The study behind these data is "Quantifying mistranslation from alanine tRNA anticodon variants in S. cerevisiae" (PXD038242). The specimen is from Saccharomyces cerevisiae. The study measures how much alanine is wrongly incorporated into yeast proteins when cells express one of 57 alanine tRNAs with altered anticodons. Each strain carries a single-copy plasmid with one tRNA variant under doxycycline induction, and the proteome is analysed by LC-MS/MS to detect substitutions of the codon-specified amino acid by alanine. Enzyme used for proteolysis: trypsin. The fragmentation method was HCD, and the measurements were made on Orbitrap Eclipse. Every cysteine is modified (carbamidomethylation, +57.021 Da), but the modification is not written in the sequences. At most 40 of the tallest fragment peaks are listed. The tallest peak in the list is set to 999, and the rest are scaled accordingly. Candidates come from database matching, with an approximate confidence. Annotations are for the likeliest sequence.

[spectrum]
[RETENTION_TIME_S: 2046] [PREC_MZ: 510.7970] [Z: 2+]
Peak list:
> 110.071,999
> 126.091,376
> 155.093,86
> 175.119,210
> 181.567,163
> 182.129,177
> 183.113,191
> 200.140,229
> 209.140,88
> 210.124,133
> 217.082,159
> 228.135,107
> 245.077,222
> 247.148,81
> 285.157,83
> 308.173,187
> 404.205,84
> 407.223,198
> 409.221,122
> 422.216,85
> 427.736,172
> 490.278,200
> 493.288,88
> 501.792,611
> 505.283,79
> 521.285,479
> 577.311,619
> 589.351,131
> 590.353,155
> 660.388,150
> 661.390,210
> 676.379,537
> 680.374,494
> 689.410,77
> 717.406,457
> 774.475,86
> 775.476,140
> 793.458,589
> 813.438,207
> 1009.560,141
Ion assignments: 175.119 -> y1, 409.221 -> y3, 680.374 -> y5, 793.458 -> y6, 228.135 -> b2, 210.124 -> b2-H2O, 200.140 -> a2, 501.792 -> prec-H2O++, 126.091 -> imm(K(ac)-NH3)
ID: QVIK[Acetyl]TFSR, probability 99%
Mods: acetylation on K4
Mass error: +3.0 ppm
Matched intensity: 30%
Backbone bonds with an ion: 4 of 7
Source protein: U3 small nucleolar RNA-associated protein 15 (UTP15, Q04305)
Taxon: Saccharomyces cerevisiae
Residues the ladder does not order: Q1-V2, K4-T5, F6-S7